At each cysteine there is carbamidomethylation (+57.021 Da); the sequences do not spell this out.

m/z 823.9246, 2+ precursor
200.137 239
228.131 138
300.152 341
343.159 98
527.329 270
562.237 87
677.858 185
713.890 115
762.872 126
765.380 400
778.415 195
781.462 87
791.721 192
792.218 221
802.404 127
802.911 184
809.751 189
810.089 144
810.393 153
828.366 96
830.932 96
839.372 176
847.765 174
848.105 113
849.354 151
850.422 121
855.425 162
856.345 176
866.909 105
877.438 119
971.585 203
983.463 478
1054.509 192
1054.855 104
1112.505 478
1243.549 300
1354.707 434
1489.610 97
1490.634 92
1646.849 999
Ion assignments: prec+ = 1646.849
Sequence: LIFAEIGTEPENWK
Conf.: weak
Not ruled out: none in contention

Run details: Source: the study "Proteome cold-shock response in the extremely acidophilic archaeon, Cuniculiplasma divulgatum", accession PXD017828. The sample was prepared from Cuniculiplasma divulgatum. Conditions of this sample: strain: S5 (JCM 30642T); material: cells; medium: modified DSMZ medium 88. Digestion: trypsin.